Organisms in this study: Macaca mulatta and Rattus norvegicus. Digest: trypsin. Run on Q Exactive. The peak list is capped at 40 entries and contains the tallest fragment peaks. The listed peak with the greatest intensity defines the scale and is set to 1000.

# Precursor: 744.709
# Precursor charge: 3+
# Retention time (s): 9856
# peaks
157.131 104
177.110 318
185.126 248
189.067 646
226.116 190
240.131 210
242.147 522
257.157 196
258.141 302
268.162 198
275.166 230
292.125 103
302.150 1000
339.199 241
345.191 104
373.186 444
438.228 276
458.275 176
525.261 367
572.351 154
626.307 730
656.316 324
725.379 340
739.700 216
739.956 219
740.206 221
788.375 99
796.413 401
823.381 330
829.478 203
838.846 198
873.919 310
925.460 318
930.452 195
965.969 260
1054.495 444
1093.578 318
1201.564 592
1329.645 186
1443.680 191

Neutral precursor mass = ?
Evaluating 3 × (m/z − 1.00728) gives 2231.105 Da.

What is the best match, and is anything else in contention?
MGLALTAMNKFEEAVTSYQK
ID confidence: high
Lower-ranked matches: none

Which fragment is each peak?
b_3 at 302.15, y_5 at 626.31, b_2 at 189.07, y_10 at 1201.56, GLA internal at 242.15, y_9 at 1054.50, b_4 at 373.19, y_7 at 796.41, y_4 at 525.26, y_6 at 725.38, y_14^2+ at 823.38, y_11-18^2+ at 656.32, y_8 at 925.46, y_15^2+ at 873.92, y_2-17 at 258.14, y_3 at 438.23, y_17^2+ at 965.97, LA internal at 185.13, y_2 at 275.17, y_2-18 at 257.16, y_16^2+ at 930.45, y_12 at 1443.68, y_11 at 1329.65, a_4 at 345.19, LA-28 internal at 157.13, YQ internal at 292.13

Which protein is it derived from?
Small glutamine-rich tetratricopeptide repeat-containing protein beta (Sgtb, Q80W98, Rattus norvegicus), residues 159 to 178; number of other genes with the same peptide: 2.

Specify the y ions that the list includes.
y2, y3, y4, y5, y6, y7, y8, y9, y10, y11, y12, y14, y15, y16 and y17.

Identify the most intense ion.
The peak at m/z 302.150 is b_3: the first 3 residues (MGL), charge 1+.